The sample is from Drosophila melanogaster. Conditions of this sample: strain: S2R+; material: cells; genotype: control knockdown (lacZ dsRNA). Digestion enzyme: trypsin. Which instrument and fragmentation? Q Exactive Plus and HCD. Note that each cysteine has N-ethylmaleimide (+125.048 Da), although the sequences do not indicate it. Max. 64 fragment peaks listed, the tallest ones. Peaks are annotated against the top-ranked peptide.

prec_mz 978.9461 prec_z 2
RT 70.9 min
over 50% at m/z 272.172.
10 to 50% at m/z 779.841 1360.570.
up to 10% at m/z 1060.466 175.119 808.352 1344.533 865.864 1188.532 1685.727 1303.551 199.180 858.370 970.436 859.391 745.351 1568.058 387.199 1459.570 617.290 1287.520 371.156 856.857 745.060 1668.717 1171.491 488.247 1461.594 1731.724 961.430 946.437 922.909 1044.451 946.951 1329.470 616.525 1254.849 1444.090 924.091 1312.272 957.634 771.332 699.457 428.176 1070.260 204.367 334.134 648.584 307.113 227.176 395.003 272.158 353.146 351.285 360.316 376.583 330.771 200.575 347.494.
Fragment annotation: y(1) +R 175.119, y(2) +P 272.172, y(3) +D 387.199, y(4) +T 488.247, y(5) +E 617.290, y(6) +Q 745.351, y(7) +N 859.391, y(9) +NS 1060.466, y(10) +Q 1188.532, y(11) +D 1303.551, y(12) +G 1360.570, y(14)^2 +PT 779.841, y(15)^2 +G 808.352, y(16)^2 +D 865.864, b(2) +LL 227.176, b(16) 1685.727, y(10)-NH3 1171.491, y(14)-NH3^2 771.332, y(16)-H2O^2 856.857, a(2) 199.180, parent-NH3^2 970.436, internal-DGPT 371.156
Peptide candidates: {"LLDGPTGDQNSNQETDPR": 0.99}
Chemical formula: C78H125N25O34 | Calculated mass: 1955.8821 Da | Bonds covered: 14 of 17 | Precursor neutral mass: 1955.878 Da